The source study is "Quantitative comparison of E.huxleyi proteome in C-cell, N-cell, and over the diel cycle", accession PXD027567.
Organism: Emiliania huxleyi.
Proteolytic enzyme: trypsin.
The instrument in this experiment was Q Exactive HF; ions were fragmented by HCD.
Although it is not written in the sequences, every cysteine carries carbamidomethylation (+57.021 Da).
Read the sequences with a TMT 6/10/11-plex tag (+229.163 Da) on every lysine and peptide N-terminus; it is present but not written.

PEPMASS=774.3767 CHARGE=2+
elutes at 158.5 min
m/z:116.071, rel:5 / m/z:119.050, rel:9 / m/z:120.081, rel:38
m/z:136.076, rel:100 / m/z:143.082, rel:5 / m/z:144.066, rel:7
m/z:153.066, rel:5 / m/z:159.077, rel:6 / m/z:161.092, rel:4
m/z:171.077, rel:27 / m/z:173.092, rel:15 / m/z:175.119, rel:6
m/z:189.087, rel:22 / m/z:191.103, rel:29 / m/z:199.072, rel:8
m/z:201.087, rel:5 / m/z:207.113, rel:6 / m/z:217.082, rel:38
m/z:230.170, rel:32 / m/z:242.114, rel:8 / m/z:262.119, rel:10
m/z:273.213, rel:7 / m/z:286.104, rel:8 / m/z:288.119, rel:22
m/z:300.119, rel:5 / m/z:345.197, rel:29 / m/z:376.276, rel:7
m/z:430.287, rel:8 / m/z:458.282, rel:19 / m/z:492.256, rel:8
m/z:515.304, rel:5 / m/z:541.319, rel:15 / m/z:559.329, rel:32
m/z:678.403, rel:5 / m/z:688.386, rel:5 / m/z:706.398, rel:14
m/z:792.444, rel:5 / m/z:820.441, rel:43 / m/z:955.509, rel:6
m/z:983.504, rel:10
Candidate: DITFNYASTDTA [almost certain, 99%]
Modified residues: only the fixed ones
Molecular formula: C65[13C]4H103N14[15N]O25
Calculated mass: 1546.7354 Da
Mass error: +2.2 ppm
Intensity explained: 85%
Cleavages seen: 7 of 11
Protein's organism: Emiliania huxleyi
Cleavage: one end was not made by the enzyme
Peak assignments: 120.081: imm. F, 136.076: imm. Y, 159.077: AS internal, 161.092: ST-28 internal, 171.077: ST-18 internal, 173.092: y2-18, 189.087: ST internal, 191.103: y2, 199.072: TD-18 internal, 217.082: TD internal, 230.170: tag ion, 262.119: FN internal, 288.119: y3-18, 345.197: b1, 430.287: a2, 458.282: b2, 541.319: b3-18, 559.329: b3, 678.403: a4, 688.386: b4-18, 706.398: b4, 792.444: a5, 820.441: b5, 955.509: a6, 983.504: b6